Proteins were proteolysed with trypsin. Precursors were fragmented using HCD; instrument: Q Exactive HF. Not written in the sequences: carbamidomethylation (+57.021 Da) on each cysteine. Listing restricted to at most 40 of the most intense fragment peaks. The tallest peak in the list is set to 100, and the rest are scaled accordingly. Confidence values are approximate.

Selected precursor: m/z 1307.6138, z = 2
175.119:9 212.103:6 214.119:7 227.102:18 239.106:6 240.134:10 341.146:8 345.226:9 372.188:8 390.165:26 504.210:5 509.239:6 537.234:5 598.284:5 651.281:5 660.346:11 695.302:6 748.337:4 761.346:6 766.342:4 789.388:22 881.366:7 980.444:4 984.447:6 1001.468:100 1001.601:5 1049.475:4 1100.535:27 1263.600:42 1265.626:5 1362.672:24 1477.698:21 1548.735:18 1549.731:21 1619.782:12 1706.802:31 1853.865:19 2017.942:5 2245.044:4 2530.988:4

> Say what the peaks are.
175.12	y1
212.10	internal-NP
214.12	internal-VN
227.10	internal-PE
240.13	b3-H2O
341.15	internal-NPE
345.23	y3
372.19	b4
390.17	internal-PEY
504.21	internal-NPEY
537.23	internal-PEYF
598.28	b6
660.35	y5
695.30	internal-PEYFSA
761.35	b7
789.39	y6
984.45	y8-NH3
1001.47	y8
1100.54	y9
1263.60	y10
1362.67	y11
1477.70	y12
1548.74	y13
1549.73	y13 iso1
1619.78	y14
1706.80	y15
1853.87	y16

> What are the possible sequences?
ASVNPEYFSAADVYVPDEWEVAR (high)

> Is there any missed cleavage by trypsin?
The peptide contains none.